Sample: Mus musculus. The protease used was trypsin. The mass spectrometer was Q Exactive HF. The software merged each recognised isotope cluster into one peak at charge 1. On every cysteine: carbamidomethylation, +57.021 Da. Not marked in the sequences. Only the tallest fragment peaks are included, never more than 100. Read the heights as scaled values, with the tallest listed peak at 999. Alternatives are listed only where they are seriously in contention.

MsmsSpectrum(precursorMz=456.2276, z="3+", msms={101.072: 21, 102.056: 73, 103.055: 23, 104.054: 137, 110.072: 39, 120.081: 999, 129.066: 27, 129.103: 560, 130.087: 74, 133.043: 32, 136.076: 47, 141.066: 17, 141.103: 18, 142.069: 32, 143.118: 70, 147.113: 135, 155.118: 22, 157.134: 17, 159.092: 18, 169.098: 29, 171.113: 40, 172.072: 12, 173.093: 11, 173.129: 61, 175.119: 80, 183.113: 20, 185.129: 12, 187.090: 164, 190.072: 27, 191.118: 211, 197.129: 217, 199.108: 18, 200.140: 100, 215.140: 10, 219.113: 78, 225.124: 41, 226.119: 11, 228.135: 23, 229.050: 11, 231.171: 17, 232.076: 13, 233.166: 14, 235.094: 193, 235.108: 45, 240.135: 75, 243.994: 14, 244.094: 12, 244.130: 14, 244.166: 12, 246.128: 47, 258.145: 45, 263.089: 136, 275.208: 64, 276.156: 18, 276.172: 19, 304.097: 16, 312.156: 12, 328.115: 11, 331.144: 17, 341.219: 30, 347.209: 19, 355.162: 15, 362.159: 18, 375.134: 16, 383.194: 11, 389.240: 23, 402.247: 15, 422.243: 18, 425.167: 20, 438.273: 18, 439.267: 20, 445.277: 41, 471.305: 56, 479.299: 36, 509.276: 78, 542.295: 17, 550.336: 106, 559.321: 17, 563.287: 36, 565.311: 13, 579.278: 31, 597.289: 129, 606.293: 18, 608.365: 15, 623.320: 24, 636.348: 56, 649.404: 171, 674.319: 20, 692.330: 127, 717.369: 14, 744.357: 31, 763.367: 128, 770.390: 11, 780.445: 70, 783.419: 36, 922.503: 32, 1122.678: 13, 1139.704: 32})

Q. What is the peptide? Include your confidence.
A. (pyro)-QLEKDFNSM(ox)KK (0.99)

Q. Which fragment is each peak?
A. immonium F 120.081, y1-H2O 129.103, a2 197.129, immonium M 104.054, y1 147.113, b5 597.289, y4 509.276, y1-NH3 130.087, immonium E 102.056, y2 275.208, y4-CH4SO 445.277, b2 225.124, b6 744.357, b5-H2O 579.278, y5 623.320, immonium Q 101.072, y3 422.243, y5-NH3 606.293, y5-CH4SO 559.321, y6 770.390

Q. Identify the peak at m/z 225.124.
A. The signal at m/z 225.124 corresponds to b2, namely the first 2 residues (QL), charge 1+.

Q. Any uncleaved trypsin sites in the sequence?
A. 2 skipped, after K4 and K10.

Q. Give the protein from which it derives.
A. Large ribosomal subunit protein uL3 (Rpl3, P27659), residues 145 to 155.

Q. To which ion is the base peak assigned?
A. The annotation at m/z 120.081 is immonium F, which stands for the immonium ion of phenylalanine.